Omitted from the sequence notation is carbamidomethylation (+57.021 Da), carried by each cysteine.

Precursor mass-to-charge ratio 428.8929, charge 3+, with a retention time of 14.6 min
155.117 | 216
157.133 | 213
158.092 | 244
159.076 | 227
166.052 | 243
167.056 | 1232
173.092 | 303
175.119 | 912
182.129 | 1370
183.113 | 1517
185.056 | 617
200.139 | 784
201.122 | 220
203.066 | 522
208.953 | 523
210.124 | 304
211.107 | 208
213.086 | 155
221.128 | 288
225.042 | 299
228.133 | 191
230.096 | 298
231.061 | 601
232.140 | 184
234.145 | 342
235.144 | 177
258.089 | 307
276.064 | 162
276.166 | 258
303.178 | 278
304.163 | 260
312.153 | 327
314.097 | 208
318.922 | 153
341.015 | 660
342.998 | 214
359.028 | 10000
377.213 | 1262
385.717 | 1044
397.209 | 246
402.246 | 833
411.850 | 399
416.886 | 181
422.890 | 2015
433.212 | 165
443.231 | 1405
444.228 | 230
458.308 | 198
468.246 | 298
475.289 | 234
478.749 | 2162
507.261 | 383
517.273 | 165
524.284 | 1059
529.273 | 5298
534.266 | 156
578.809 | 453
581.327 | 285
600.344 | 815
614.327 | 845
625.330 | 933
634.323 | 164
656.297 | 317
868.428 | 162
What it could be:
1) QVTADRPDVAGR | almost certain
Calculated monoisotopic mass: 1283.6582 Da | Error: -1.0 ppm | Matched intensity: 38% | Bond coverage: 11 of 11 | From protein: ATP-dependent zinc metalloprotease FTSH, chloroplastic (FtsH, C9DFA3) | Protein positions: 13-24 | Observed mass: 1283.657 Da | Stretches of unproven order: none
Marked peaks: 529.273 [y10^2+], 478.749 [y9^2+], 422.890 [prec-H2O^3+], 443.231 [y8^2+], 385.717 [y7^2+], 175.119 [y1], 614.327 [y6], 402.246 [y4], 200.139 [a2], 578.809 [y11^2+], 312.153 [b3-NH3], 210.124 [b2-H2O], 303.178 [y3], 158.092 [y1-NH3], 211.107 [b2-NH3], 228.133 [b2], 232.140 [y2], 517.273 [y5], 433.212 [b8-H2O^2+], 868.428 [y8-NH3]

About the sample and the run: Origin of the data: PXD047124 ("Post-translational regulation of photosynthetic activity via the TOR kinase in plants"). Sample: Nicotiana benthamiana. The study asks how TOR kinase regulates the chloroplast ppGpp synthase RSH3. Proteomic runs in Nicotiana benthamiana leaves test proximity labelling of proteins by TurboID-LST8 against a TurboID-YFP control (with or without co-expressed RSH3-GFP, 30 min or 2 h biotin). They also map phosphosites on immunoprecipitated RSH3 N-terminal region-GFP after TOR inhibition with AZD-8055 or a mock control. Sample conditions: material: leaf; treatment: biotin labelling; time: 30 min; extract: streptavidin enrichment of biotinylated proteins. Peptides were produced with trypsin as the protease. Spectra were acquired by HCD fragmentation; the instrument was Q Exactive.